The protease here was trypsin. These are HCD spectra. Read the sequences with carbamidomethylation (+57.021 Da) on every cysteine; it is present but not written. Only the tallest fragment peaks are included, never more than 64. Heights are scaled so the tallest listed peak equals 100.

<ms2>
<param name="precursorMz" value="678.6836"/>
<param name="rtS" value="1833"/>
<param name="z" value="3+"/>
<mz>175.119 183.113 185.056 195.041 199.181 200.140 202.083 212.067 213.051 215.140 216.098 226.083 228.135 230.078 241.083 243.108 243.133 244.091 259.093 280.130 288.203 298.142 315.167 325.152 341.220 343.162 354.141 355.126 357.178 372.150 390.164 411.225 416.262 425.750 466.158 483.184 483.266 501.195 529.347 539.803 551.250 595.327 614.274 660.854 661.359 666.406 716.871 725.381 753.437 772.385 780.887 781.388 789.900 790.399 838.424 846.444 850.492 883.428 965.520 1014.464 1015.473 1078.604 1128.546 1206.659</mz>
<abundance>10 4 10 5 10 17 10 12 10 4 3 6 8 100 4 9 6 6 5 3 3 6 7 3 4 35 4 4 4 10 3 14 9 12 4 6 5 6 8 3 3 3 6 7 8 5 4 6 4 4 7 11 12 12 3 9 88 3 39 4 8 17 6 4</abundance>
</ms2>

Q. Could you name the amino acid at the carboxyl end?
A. R, arginine.

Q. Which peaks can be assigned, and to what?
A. 175.119 -> y(1), 288.203 -> y(2), 416.262 -> y(3), 529.347 -> y(4), 666.406 -> y(5), 753.437 -> y(6), 850.492 -> y(7), 425.750 -> y(7)^2+, 965.520 -> y(8), 483.266 -> y(8)^2+, 1078.604 -> y(9), 539.803 -> y(9)^2+, 1206.659 -> y(10), 660.854 -> y(11)^2+, 725.381 -> y(12)^2+, 789.900 -> y(13)^2+, 846.444 -> y(14)^2+, 230.078 -> b(2), 343.162 -> b(3), 595.327 -> y(10)-NH3^2+, 716.871 -> y(12)-NH3^2+, 780.887 -> y(13)-H2O^2+, 781.388 -> y(13)-NH3^2+, 212.067 -> b(2)-H2O, 213.051 -> b(2)-NH3, 325.152 -> b(3)-H2O, 202.083 -> a(2), 315.167 -> a(3), 200.140 -> int NL-CO, 215.140 -> int IE-CO, 216.098 -> int EN-CO, 226.083 -> int EN-H2O, 228.135 -> int NL, 241.083 -> int EE-H2O, 243.108 -> int NQ, 243.133 -> int IE, 244.091 -> int EN, 259.093 -> int EE, 341.220 -> int NLI, 354.141 -> int ENQ-H2O, 357.178 -> int QID, 372.150 -> int ENQ, 501.195 -> int EENQ, 661.359 -> y(11)^2+ isotope, 790.399 -> y(13)^2+ isotope

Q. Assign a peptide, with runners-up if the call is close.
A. DNLIEENQIDPSHIQLR (confidence 99%)

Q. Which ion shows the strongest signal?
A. The ion observed at m/z 230.078 is b(2). It represents the first 2 residues (DN), charge 1+.

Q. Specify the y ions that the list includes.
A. y1, y2, y3, y4, y5, y6, y7, y8, y9, y10, y11, y12, y13 and y14.

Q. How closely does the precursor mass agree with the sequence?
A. Expected m/z 678.6799; deviation +5.5 ppm.